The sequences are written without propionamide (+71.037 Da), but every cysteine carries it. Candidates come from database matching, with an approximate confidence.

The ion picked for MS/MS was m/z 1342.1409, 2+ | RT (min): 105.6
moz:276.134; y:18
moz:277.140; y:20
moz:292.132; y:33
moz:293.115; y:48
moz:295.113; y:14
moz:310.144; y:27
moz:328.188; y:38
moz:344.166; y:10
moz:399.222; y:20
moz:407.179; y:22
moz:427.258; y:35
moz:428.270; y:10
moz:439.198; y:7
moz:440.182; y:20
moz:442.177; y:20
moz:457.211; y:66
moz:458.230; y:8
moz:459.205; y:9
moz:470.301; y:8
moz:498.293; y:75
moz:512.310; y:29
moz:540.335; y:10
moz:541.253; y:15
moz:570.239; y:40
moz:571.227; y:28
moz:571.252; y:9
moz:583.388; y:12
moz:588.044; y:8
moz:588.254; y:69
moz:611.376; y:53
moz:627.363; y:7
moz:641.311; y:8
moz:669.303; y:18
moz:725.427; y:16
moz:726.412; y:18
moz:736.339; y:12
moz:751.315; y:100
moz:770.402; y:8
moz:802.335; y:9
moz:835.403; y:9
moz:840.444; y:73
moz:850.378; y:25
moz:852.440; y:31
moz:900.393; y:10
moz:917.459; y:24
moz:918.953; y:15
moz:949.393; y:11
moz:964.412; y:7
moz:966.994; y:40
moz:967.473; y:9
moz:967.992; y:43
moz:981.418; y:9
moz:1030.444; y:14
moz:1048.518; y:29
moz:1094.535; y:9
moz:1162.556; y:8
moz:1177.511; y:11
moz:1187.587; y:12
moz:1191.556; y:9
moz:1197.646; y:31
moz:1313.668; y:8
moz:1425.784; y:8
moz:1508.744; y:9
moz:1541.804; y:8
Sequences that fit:
* VDIVAINDPFIDLNYMVYMFQY [0.99]
Modified residues: none
Formula: C127H183N25O35S2
Monoisotopic mass: 2682.2750 Da
Precursor error: -2.9 ppm
Share of listed intensity explained: 63%
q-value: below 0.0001
Cleavage: one end was not made by the enzyme
Fragment assignments: 310.144 [y2], 457.211 [y3], 588.254 [y4], 751.315 [y5], 850.378 [y6], 981.418 [y7], 328.188 [b3], 427.258 [b4], 498.293 [b5], 611.376 [b6], 725.427 [b7], 840.444 [b8], 1197.646 [b11], 1425.784 [b13], 292.132 [y2-H2O], 293.115 [y2-NH3], 439.198 [y3-H2O], 440.182 [y3-NH3], 570.239 [y4-H2O], 571.227 [y4-NH3], 964.412 [y7-NH3], 470.301 [a5], 276.134 [internal-FQ], 295.113 [internal-YM], 399.222 [internal-DIVA], 407.179 [internal-MFQ], 541.253 [internal-VYMF]

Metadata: Species: Homo sapiens. Pathological Tau was isolated from post-mortem brains of people with different tauopathies (Alzheimer disease, familial AD, chronic traumatic encephalopathy, corticobasal degeneration, Pick's disease, progressive supranuclear palsy, dementia with Lewy bodies) and healthy controls to map disease-specific post-translational modifications. This subset holds data-dependent acquisition runs of sarkosyl-insoluble Tau fractions from Alzheimer disease and chronic traumatic encephalopathy cases. Sample details: material: cerebral cortex; clinical group: Alzheimer disease; extract: sarkosyl-insoluble fraction. Enzyme used for proteolysis: trypsin. The instrument was timsTOF Pro.